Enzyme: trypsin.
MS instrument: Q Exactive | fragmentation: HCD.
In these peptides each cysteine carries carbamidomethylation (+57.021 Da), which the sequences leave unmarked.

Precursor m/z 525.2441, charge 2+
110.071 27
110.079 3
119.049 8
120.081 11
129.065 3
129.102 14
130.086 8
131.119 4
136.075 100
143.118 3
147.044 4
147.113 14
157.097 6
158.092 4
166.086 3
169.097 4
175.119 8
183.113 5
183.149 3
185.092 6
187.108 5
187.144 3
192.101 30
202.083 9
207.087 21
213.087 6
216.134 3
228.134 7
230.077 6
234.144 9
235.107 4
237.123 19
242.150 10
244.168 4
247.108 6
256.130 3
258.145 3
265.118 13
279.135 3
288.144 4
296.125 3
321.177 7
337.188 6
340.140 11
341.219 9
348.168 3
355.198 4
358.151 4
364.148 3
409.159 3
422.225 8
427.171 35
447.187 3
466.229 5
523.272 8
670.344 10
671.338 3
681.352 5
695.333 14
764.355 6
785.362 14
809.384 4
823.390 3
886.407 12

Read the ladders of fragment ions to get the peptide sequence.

Taking the precursor at m/z 525.2441 with its charge of 2+, we get a neutral mass of 1048.474 Da.

y ladder, starting at 19.018 for water plus a proton, read from the C-terminus:
y1 147.113: +128.095 = K
y2 234.144: +87.031 = S
y3 321.177: +87.033 = S
y4 422.225: +101.048 = T
y5 523.272: +101.047 = T
y6 670.344: +147.072 = F
y7 785.362: +115.018 = D
y8 886.407: +101.045 = T
Remainder from the last y ion to MH+: 163.07 = Y

The peptide YTDFTTSSK is the match, with a theoretical mass of 1048.471 Da.

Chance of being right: 0.99
Explained peaks: 147.113 [y1], 234.144 [y2], 321.177 [y3], 422.225 [y4], 523.272 [y5], 670.344 [y6], 785.362 [y7], 886.407 [y8], 265.118 [b2], 129.102 [y1-H2O], 130.086 [y1-NH3], 216.134 [y2-H2O], 247.108 [b2-H2O], 237.123 [a2], 364.148 [internal TDF], 120.081 [immonium F], 136.075 [immonium Y]